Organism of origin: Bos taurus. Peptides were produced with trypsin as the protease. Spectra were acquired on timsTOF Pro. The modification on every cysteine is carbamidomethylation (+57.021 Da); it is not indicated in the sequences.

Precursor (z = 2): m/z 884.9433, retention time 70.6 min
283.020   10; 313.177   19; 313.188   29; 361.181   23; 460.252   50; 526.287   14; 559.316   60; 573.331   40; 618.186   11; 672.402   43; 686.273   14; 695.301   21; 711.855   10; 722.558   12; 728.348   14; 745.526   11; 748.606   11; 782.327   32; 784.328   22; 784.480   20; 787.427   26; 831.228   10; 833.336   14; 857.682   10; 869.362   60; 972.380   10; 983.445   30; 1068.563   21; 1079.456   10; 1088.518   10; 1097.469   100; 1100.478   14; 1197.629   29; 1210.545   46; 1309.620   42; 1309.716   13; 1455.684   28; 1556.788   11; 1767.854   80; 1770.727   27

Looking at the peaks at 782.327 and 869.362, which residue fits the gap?
The gap equals 87.035 and corresponds to serine (S), which has a residue mass of 87.032.

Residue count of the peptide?
It has 16 residues.

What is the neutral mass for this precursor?
1767.872 Da, i.e. (m/z − 1.00728) × 2.

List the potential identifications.
1) NVVFVIDISSSM[Oxidation]EGQK (prob. 90%)

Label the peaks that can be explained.
695.301,y6
782.327,y7
869.362,y8
1097.469,y10
1210.545,y11
1309.620,y12
313.188,b3
460.252,b4
559.316,b5
672.402,b6
787.427,b7
1079.456,y10-18

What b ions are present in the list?
b3, b4, b5, b6 and b7.

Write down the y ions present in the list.
y6, y7, y8, y10, y11 and y12.

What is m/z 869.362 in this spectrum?
The ion at m/z 869.362 is y8, corresponding to the last 8 residues (SSSMEGQK), charge 1+.

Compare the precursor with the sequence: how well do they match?
The m/z should be 884.9429 in theory, so the error is +0.4 ppm.